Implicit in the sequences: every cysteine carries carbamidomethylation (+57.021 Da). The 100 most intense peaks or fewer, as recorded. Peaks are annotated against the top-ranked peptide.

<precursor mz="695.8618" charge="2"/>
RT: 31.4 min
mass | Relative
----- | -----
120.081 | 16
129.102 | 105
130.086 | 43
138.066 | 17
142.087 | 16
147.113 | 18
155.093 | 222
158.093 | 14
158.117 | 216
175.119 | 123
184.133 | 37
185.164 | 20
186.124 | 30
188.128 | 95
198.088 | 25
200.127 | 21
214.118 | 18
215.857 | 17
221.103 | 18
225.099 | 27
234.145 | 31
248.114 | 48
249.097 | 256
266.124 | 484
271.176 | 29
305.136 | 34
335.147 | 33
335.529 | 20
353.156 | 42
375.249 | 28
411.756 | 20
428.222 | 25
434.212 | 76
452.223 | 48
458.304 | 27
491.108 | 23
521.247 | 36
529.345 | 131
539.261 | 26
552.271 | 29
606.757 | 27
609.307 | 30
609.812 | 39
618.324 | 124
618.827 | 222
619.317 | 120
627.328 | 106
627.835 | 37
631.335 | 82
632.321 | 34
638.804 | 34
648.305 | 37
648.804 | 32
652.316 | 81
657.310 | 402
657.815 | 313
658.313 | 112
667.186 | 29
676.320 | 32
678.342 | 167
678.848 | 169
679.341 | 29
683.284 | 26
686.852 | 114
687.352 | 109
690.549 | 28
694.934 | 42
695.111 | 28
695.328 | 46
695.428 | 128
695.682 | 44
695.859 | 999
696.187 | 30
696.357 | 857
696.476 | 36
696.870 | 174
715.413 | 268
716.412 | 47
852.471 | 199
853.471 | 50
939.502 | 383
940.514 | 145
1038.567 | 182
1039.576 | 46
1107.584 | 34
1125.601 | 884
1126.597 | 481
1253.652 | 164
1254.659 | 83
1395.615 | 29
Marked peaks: y1+ 175.12; y4+ 458.30; y5+ 529.35; y7+ 715.41; y8+ 852.47; y9+ 939.50; y10+ 1038.57; y11+ 1125.60; y12+ 1253.65; y12++ 627.33; b2+ 266.12; b3+ 353.16; b4+ 452.22; b5+ 539.26; b6+ 676.32; b11++ 552.27; y1-NH3+ 158.09; y2-NH3+ 271.18; y11-H2O+ 1107.58; y12-H2O++ 618.32; y12-NH3++ 618.83; b2-H2O+ 248.11; b2-NH3+ 249.10; b3-H2O+ 335.15; b4-H2O+ 434.21; b5-H2O+ 521.25; precursor-H2O++ 686.85; precursor++ 695.86; int(SH) 225.10; y12++ iso1 627.84; precursor-H2O++ iso1 687.35; precursor++ iso1 696.36; y7+ iso1 716.41; y8+ iso1 853.47; y10+ iso1 1039.58; y11+ iso1 1126.60; y12+ iso1 1254.66
Top hit: HQSVSHGEAAVIR [near certain]
PTMs: none
Chemical formula: C58H95N21O19
Theoretical neutral mass: 1389.7113 Da
Precursor error: -1.6 ppm
Source protein: Protein sidekick-2 (SDK2, Q58EX2)
Protein positions: 121-133
Organism: Homo sapiens
Observed mass: 1389.709 Da

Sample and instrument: Derived from Homo sapiens. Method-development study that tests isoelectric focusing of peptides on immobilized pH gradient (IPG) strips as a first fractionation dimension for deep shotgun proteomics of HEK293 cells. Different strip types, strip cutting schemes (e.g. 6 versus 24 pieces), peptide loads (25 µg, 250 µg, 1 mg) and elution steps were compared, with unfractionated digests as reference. Sample details: run type: fraction series; strain: HEK293; material: cells; dose: 250 µg peptide; fraction: 06. The proteins were cleaved with trypsin. Fragmentation used: HCD.